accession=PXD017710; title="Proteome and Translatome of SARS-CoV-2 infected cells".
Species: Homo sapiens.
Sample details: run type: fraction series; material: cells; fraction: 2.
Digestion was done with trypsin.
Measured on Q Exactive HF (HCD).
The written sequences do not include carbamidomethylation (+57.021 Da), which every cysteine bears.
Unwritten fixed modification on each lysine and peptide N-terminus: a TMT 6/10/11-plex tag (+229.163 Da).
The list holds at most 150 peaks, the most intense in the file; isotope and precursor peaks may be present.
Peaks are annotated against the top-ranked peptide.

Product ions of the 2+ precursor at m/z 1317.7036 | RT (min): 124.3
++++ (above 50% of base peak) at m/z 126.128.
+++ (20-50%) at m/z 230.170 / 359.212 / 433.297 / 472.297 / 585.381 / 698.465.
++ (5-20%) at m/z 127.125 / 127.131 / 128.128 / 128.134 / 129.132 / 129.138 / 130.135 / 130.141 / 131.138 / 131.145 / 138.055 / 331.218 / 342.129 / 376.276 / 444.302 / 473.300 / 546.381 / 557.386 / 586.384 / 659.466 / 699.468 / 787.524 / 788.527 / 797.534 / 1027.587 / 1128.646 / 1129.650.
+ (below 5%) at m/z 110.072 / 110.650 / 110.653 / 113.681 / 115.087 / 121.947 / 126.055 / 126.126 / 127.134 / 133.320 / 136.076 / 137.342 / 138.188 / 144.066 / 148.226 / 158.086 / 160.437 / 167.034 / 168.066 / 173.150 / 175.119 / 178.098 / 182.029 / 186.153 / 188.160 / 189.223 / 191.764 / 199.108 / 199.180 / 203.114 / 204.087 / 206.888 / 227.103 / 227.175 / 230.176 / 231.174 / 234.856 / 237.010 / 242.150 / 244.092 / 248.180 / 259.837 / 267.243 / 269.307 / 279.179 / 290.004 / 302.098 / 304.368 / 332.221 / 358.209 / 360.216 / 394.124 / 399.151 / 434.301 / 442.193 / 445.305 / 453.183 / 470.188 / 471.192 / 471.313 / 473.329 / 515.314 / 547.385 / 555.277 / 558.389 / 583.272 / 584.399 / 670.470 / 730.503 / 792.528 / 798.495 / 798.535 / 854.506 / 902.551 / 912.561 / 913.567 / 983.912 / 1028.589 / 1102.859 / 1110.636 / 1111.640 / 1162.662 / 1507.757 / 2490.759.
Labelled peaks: y1 +K at 376.276, y2 +G at 433.297, y3 +L at 546.381, y4 +L at 659.466, y5 +A at 730.503, y6 +G at 787.524, y7 +D at 902.551, y9 +PE at 1128.646, b1 +E at 359.212, b2 +I at 472.297, b3 +I at 585.381, b4 +L at 698.465, b5 +V at 797.534, b6 +D at 912.561, b7 +D at 1027.587, y9-18 at 1110.636, a1 at 331.218, a2 at 444.302, a3 at 557.386, a4 at 670.470, int(PE-28) at 199.108, int(II-28) at 199.180, int(PE) at 227.103, int(II) at 227.175, int(GAL) at 242.150, int(DGA) at 244.092, int(EDG) at 302.098, int(DPE) at 342.129, int(DDY) at 394.124, int(PEDG) at 399.151, int(PEDGA) at 470.188, int(PEDGAL) at 583.272, Y immonium at 136.076, tag ion at 230.170, reporter at 126.126, reporter at 126.128, reporter at 127.125, reporter at 127.131, reporter at 127.134, reporter at 128.128, reporter at 128.134, reporter at 129.132, reporter at 129.138, reporter at 130.135, reporter at 130.141, reporter at 131.138, reporter at 131.145, tag ion isotope at 231.174, a1 isotope at 332.221, b1 isotope at 360.216, y2 isotope at 434.301, a2 isotope at 445.305, int(PEDGA) isotope at 471.192, b2 isotope at 473.300, y3 isotope at 547.385, a3 isotope at 558.389, b3 isotope at 586.384, b4 isotope at 699.468, y6 isotope at 788.527, b5 isotope at 798.535, b6 isotope at 913.567, b7 isotope at 1028.589, y9-18 isotope at 1111.640, y9 isotope at 1129.650
Shortlist:
  EIILVDDYSNDPEDGALLGK - 99%
Elemental formula: C111[13C]8H190N24[15N]2O40
Theoretical neutral mass: 2633.3842 Da
Error: +3.2 ppm
Matched intensity: 89%
Bond coverage: 15 of 19
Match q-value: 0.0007
Organism: Homo sapiens